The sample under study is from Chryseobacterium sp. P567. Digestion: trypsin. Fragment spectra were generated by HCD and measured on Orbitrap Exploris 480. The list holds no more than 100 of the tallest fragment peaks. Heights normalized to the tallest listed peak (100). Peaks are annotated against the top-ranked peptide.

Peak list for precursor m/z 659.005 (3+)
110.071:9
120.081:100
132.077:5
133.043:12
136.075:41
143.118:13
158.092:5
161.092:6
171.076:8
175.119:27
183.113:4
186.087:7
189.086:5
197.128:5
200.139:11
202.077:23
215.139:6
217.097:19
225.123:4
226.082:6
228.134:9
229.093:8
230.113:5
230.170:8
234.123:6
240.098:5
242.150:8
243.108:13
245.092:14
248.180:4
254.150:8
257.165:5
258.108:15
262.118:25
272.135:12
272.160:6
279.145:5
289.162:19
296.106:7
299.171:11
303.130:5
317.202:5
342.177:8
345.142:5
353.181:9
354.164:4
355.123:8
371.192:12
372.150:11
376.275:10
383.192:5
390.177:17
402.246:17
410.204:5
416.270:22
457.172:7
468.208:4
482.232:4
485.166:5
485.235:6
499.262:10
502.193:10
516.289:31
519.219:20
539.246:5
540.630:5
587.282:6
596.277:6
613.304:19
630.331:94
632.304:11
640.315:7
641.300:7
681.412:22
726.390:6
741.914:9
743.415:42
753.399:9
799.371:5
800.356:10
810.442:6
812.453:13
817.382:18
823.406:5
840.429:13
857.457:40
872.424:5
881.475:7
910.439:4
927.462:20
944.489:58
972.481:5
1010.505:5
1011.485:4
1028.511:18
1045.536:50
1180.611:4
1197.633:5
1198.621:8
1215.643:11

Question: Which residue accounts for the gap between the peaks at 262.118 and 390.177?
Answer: The match is glutamine (Q): gap 128.059, residue mass 128.059.

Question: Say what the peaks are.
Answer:
y1+	175.119
y2+	289.162
y3+	402.246
y4+	516.289
y5+	630.331
y6+	743.415
y7+	857.457
y8+	944.489
y9+	1045.536
y11+	1215.643
b2+	262.118
b3+	390.177
b4+	519.219
b5+	632.304
b7+	817.382
y1-NH3+	158.092
y2-NH3+	272.135
y4-NH3+	499.262
y5-NH3+	613.304
y6-NH3+	726.390
y7-NH3+	840.429
y8-NH3+	927.462
y9-NH3+	1028.511
y11-H2O+	1197.633
y11-NH3+	1198.621
b2-NH3+	245.092
b4-NH3+	502.193
b7-H2O+	799.371
b7-NH3+	800.356
a2+	234.123
TS-CO internal	161.092
TS-H2O internal	171.076
QG internal	186.087
TS internal	189.086
LT-H2O internal	197.128
NL-CO internal	200.139
LT internal	215.139
NL internal	228.134
NN internal	229.093
QE-CO internal	230.113
QE-H2O internal	240.098
LQ internal	242.150
NQ internal	243.108
GLT-H2O internal	254.150
QE internal	258.108
GLT internal	272.160
LQG internal	299.171
TSN internal	303.130
NLN internal	342.177
QEL-H2O internal	353.181
QEL internal	371.192
NQE internal	372.150
NQEL internal	485.235
Imm-F	120.081

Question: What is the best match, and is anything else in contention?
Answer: FNQELQGLTSNLNNLNR (0.99)

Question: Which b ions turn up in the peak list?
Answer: b2, b3, b4, b5 and b7.

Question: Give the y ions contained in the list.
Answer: y1, y2, y3, y4, y5, y6, y7, y8, y9 and y11.

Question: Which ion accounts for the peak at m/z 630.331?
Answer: The ion y5+ gives the peak at m/z 630.331; it corresponds to the last 5 residues (NNLNR), charge 1+.